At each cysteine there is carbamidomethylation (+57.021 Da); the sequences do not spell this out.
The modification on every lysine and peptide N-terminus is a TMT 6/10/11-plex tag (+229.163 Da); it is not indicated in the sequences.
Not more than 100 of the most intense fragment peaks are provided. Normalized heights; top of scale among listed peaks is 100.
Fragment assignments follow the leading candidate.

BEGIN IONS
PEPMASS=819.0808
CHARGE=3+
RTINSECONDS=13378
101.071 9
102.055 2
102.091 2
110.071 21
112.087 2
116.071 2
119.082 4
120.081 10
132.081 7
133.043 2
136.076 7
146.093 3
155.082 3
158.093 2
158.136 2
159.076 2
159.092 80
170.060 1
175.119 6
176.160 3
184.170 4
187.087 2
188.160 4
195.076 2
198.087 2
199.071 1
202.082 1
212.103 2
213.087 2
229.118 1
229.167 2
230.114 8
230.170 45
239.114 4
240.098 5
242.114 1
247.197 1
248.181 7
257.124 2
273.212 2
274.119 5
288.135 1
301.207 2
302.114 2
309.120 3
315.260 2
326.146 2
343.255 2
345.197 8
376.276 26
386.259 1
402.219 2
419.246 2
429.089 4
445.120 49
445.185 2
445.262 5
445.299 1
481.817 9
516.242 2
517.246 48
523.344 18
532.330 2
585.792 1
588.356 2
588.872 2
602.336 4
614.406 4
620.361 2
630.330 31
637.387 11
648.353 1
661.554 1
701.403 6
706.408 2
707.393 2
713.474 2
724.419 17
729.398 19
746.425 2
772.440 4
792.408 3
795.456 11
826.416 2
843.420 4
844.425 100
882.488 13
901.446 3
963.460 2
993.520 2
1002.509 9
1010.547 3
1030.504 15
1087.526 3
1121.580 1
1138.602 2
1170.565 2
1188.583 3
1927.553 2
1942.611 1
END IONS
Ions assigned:
* 376.276 = y1
* 523.344 = y2
* 637.387 = y3
* 724.419 = y4
* 795.456 = y5
* 882.488 = y6
* 1010.547 = y7
* 1138.602 = y8
* 345.197 = b1
* 402.219 = b2
* 517.246 = b3
* 630.330 = b4
* 729.398 = b5
* 844.425 = b6
* 1030.504 = b7
* 620.361 = y3-NH3
* 706.408 = y4-H2O
* 707.393 = y4-NH3
* 993.520 = y7-NH3
* 1121.580 = y8-NH3
* 826.416 = b6-H2O
* 602.336 = a4
* 701.403 = a5
* 1002.509 = a7
* 159.076 = internal SA
* 202.082 = internal SN
* 212.103 = internal TQ-H2O
* 229.118 = internal DL
* 230.114 = internal TQ
* 257.124 = internal QQ
* 274.119 = internal DW-CO
* 288.135 = internal WT
* 302.114 = internal DW
* 101.071 = imm Q
* 120.081 = imm F
* 159.092 = imm W
* 230.170 = whole tag
Leading candidate: DGDLVDWWTQQSASNFK
Match probability: 0.99
Formula: C105[13C]8H165N25[15N]2O34; Calculated monoisotopic mass: 2454.2221 Da; Mass error: -0.6 ppm; From protein: Neprilysin (MME, P08473); Protein's organism: Homo sapiens; Residues the ladder does not order: W8-T9

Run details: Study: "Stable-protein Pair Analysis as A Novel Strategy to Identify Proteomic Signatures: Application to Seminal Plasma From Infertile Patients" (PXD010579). Species of origin: Homo sapiens. The sample: material: seminal plasma. The digest was prepared with trypsin. Instrument: LTQ Orbitrap Velos, HCD.